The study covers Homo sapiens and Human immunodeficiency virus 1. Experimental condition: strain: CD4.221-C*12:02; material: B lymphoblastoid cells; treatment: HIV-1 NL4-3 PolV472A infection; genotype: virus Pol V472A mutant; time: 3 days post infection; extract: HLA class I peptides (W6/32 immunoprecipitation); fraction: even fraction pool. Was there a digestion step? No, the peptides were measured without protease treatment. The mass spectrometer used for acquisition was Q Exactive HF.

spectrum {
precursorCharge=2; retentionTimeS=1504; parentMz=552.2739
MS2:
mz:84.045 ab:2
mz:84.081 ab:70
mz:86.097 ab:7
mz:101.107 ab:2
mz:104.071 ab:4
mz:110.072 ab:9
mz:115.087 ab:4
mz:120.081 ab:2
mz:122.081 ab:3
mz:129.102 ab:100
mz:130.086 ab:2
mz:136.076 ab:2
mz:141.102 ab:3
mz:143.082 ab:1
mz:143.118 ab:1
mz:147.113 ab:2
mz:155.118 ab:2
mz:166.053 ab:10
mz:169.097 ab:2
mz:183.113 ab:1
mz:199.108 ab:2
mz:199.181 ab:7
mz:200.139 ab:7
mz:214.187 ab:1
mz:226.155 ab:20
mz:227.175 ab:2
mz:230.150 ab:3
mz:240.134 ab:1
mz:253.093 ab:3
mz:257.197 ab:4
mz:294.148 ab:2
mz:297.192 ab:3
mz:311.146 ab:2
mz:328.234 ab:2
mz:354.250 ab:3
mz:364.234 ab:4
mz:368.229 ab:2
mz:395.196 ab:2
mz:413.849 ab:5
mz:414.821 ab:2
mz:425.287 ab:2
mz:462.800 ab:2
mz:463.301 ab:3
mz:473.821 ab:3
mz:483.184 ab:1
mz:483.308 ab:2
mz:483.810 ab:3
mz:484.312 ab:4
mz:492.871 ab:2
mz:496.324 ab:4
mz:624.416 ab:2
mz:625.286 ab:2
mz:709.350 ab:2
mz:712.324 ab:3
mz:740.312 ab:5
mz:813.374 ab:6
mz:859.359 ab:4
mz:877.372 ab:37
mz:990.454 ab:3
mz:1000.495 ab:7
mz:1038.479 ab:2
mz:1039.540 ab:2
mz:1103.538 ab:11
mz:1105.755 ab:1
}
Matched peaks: 166.05 (y1 +M[+15.9949]), 294.15 (y2 +K), 395.20 (y3 +T), 625.29 (y5 +TE), 740.31 (y6 +D), 877.37 (y7 +H), 990.45 (y8 +I), 227.18 (b2 +II), 364.23 (b3 +H), 240.13 (b4++ +D), 709.35 (b6 +TE), 230.15 (y2-CH4SO), 813.37 (y7-CH4SO), 859.36 (y7-H2O), 199.18 (a2), 1103.54 (p), 483.18 (HDTE internal), 84.05 (imm(E-H2O)), 84.08 (imm(K-NH3)), 86.10 (imm(L/I)), 101.11 (imm(K)), 110.07 (imm(H))
Proposed sequence: IIHDTETKM[+15.9949], confident
Mods: oxidation on M9
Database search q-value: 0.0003
Measured neutral mass: 1102.533 Da